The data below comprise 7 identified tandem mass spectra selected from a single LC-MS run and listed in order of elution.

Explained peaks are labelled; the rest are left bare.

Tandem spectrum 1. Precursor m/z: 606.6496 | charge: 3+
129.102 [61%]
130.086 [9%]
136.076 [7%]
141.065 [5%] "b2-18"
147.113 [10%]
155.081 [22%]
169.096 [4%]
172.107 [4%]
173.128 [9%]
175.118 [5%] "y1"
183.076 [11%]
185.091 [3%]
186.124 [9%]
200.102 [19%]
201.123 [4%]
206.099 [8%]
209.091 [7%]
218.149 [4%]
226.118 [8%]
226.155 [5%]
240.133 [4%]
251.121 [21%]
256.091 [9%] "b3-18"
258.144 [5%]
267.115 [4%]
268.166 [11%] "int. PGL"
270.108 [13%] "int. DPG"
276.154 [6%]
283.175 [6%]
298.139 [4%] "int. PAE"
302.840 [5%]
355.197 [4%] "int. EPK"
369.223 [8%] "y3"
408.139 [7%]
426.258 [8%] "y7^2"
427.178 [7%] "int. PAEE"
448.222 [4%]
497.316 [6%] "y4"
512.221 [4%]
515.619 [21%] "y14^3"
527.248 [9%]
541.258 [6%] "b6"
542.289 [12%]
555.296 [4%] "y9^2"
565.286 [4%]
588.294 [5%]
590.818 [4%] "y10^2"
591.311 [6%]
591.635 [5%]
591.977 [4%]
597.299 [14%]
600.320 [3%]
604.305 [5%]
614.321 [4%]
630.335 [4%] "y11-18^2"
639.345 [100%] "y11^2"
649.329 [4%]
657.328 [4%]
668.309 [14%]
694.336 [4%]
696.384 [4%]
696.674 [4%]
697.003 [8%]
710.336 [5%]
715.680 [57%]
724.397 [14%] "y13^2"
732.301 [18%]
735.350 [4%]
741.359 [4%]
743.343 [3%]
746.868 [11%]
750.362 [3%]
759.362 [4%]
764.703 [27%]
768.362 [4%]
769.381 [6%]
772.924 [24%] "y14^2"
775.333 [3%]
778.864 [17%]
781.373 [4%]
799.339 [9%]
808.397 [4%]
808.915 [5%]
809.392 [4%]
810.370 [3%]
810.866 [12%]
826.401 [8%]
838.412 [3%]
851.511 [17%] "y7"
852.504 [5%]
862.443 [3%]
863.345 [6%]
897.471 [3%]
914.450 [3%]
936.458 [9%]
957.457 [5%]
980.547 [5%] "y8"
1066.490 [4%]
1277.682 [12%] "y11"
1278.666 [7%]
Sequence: ASDPGLPAEEPKEKPPR
Reliability: 0.99
Formula: C79H128N22O27; Precursor error: -2.7 ppm; Organism: Mus musculus; Precursor neutral mass: 1816.927 Da

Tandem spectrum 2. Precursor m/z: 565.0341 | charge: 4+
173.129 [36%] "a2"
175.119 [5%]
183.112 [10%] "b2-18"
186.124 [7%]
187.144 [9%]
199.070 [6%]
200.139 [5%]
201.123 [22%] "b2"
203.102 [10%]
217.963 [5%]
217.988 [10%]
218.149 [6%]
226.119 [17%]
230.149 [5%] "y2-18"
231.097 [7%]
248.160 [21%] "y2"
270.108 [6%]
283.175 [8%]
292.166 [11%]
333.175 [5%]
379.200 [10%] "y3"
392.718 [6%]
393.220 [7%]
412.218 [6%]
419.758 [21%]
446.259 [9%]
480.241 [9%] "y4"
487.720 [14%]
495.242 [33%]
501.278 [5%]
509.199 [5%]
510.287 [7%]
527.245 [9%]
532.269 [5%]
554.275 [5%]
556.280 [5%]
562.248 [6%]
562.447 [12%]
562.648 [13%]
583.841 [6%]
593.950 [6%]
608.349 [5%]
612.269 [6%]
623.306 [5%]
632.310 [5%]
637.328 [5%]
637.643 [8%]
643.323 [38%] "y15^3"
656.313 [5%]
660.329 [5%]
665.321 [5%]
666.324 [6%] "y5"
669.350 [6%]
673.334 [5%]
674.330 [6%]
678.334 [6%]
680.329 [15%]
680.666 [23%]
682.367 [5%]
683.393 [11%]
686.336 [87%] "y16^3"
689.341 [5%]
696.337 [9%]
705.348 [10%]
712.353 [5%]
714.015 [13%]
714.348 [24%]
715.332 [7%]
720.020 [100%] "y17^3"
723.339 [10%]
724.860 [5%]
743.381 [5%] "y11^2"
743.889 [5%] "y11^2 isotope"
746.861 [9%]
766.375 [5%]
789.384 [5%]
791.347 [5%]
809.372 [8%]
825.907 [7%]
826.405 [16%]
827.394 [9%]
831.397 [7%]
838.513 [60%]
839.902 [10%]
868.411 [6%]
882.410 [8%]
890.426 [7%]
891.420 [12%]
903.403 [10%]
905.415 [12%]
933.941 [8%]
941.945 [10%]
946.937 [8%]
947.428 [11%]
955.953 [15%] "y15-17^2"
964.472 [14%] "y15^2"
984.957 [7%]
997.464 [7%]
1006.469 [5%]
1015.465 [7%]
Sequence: VTEGQQERLERQHWTMTK
Reliability: 0.90
Formula: C95H153N31O31S; Precursor error: +0.2 ppm; Organism: Mus musculus; Precursor neutral mass: 2256.107 Da

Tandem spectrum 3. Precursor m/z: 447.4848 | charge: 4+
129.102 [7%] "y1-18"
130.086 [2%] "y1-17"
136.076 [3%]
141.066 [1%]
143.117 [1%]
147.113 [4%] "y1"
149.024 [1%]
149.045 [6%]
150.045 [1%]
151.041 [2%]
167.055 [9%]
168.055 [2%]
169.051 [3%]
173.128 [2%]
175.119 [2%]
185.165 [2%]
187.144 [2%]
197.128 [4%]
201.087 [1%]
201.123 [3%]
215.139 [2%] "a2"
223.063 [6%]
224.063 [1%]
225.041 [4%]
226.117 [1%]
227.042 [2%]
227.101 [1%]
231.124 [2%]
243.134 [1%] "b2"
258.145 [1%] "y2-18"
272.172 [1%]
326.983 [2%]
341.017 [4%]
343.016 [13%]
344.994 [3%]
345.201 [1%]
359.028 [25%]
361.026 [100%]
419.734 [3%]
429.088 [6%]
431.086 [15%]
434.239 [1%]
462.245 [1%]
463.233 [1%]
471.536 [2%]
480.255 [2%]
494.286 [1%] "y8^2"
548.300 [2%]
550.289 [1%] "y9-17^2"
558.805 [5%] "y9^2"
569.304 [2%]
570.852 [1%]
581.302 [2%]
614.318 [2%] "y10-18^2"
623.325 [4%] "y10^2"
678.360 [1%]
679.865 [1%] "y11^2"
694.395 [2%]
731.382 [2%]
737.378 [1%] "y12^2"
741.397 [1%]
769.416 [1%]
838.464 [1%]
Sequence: ELADLEEENRALKEK
Reliability: 0.90
Formula: C75H127N21O29; Precursor error: -0.4 ppm; Organism: Mus musculus; Precursor neutral mass: 1785.910 Da

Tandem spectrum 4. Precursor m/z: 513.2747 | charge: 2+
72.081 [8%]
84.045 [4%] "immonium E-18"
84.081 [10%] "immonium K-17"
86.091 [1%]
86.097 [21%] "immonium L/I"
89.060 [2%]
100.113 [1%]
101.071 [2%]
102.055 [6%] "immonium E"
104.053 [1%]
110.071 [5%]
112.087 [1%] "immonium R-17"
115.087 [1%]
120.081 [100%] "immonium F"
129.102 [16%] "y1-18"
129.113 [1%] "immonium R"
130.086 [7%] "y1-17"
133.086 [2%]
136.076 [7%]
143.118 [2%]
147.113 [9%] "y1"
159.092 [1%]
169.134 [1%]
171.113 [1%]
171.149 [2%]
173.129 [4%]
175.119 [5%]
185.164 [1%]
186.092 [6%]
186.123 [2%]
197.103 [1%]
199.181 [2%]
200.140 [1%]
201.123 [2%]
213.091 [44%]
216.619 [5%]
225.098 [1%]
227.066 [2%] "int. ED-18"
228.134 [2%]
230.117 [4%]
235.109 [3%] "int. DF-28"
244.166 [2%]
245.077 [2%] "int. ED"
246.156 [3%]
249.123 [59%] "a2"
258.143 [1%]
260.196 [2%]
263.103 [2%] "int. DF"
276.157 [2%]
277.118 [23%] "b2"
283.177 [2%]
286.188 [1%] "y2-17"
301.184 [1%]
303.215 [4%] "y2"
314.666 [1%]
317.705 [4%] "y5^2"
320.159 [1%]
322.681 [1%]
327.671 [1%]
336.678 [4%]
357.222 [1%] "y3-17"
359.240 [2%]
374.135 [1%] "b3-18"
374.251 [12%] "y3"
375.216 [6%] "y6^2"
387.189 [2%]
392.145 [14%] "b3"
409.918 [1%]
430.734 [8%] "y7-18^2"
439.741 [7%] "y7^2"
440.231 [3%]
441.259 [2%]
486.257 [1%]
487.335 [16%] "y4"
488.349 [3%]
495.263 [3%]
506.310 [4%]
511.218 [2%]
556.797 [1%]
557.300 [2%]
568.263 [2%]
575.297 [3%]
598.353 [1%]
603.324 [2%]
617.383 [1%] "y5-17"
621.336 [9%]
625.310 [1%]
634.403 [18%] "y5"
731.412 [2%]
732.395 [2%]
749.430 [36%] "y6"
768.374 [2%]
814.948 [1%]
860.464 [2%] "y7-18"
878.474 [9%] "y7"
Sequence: FEDFLARK
Reliability: 0.99
Formula: C48H72N12O13; Precursor error: +0.6 ppm; Organism: Mus musculus; Precursor neutral mass: 1024.535 Da

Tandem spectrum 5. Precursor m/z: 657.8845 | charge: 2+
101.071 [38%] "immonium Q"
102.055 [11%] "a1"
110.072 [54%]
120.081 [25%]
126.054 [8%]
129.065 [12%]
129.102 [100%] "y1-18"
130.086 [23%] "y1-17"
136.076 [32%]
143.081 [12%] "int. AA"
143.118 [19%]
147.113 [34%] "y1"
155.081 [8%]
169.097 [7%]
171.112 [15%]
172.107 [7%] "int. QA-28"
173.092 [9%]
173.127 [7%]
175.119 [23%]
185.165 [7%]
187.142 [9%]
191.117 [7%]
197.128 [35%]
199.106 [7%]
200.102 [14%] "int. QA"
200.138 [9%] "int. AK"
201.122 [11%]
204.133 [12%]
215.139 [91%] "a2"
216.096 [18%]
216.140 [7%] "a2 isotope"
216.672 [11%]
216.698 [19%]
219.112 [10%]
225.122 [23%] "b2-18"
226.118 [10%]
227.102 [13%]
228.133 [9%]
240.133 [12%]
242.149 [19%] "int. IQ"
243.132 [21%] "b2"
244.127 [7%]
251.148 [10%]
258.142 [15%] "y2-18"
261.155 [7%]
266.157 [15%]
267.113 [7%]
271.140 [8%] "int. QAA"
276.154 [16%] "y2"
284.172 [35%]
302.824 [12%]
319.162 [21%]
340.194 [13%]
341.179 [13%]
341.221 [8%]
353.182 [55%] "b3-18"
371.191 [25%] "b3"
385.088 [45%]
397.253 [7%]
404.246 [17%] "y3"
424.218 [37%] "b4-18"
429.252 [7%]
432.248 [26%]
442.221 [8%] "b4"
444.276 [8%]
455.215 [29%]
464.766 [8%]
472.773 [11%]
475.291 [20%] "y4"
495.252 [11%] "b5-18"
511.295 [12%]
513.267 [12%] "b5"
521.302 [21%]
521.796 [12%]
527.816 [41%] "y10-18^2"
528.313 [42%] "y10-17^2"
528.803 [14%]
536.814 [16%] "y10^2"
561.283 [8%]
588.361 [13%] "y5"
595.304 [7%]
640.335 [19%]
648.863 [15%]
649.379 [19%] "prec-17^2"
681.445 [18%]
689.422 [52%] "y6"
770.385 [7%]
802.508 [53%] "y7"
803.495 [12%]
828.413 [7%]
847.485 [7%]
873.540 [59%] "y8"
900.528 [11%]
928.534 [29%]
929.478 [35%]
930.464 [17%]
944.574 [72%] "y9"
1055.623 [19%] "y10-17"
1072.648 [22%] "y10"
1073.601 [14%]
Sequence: EIQAALTLAKEK
Reliability: 0.99
Formula: C58H103N15O19; Precursor error: -0.8 ppm; Organism: Mus musculus; Precursor neutral mass: 1313.754 Da

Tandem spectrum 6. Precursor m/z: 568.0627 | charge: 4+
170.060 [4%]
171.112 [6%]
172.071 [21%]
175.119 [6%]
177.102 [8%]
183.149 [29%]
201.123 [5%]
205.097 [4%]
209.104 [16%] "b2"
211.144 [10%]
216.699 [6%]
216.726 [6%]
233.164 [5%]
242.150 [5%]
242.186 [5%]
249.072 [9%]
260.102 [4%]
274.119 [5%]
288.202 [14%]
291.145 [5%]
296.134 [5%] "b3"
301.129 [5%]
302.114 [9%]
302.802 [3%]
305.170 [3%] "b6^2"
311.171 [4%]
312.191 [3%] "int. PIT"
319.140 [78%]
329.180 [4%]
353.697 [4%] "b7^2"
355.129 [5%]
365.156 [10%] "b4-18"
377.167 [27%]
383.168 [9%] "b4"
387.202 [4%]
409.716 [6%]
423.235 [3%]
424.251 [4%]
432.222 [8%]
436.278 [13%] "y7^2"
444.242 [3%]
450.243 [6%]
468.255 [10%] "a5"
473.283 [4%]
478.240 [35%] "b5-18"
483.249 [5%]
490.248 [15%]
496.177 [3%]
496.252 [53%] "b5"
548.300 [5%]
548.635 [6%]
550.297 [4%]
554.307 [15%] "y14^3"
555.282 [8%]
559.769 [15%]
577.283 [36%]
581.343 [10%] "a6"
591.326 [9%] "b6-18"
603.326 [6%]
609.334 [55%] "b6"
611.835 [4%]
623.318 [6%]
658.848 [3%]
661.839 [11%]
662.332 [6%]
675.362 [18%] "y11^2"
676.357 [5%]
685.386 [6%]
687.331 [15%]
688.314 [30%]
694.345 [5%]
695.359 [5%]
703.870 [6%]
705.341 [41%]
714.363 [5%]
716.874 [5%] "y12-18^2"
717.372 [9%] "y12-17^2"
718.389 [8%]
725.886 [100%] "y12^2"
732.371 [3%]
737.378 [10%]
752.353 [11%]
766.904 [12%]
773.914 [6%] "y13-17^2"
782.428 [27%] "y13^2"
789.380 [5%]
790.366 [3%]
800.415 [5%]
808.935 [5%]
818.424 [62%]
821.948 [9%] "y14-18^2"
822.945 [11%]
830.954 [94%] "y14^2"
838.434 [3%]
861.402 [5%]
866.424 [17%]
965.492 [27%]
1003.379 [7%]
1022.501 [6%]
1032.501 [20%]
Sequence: HASSILPITEFSDITRRTPK
Reliability: 0.90
Formula: C100H165N29O31; Precursor error: -0.4 ppm; Organism: Mus musculus; Precursor neutral mass: 2268.222 Da

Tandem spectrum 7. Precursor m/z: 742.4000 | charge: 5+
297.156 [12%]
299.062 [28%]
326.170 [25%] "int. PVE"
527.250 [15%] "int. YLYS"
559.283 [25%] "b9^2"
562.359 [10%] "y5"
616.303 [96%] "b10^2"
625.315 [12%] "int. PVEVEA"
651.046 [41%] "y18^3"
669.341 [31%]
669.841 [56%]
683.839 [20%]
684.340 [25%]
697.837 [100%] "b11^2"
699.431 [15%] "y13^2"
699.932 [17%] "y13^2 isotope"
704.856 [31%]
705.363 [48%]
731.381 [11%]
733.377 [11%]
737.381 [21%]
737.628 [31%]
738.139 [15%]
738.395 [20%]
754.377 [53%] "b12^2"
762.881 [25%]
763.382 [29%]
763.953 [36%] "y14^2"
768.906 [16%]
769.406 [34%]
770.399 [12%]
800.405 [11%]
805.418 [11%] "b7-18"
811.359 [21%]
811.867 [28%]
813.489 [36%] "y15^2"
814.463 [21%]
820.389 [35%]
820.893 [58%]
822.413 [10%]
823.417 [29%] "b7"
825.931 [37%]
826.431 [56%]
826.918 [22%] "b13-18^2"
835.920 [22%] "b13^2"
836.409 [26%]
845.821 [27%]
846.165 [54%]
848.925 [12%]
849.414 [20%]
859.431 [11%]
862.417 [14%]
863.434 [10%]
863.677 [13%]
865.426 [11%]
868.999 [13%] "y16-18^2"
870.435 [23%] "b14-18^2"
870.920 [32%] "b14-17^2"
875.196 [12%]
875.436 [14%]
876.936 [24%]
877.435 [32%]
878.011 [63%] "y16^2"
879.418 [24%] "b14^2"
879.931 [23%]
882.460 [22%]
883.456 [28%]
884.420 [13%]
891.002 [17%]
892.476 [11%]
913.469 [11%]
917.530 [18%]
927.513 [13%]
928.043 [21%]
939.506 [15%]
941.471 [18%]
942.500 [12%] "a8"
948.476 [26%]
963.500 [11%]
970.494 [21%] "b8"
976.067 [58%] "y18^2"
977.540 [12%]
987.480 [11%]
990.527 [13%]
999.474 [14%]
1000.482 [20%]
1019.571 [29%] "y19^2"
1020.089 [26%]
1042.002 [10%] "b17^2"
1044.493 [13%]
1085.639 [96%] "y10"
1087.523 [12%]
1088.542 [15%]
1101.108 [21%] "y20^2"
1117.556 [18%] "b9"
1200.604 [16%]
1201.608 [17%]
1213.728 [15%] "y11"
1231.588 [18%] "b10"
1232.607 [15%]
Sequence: MHTRSPIFFNYLYSPVEVEALKPNVNVSSLKK
Reliability: 0.90
Formula: C171H267N43O47S; Precursor error: +2.4 ppm; Organism: Mus musculus; Precursor neutral mass: 3706.964 Da

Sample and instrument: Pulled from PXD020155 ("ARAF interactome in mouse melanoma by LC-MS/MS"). The sample originates from Mus musculus. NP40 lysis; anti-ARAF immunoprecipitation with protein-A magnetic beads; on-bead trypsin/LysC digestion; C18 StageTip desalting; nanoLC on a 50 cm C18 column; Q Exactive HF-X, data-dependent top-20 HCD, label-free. Conditions of this sample: strain: NRAS-mutated mouse melanoma cells; material: cultured melanoma cells; medium: HAM F-12 with 10% fetal bovine serum; extract: anti-ARAF immunoprecipitation, on-bead tryptic digest. Digested with trypsin. Instrument used: Q Exactive HF-X. Fragmentation used: HCD.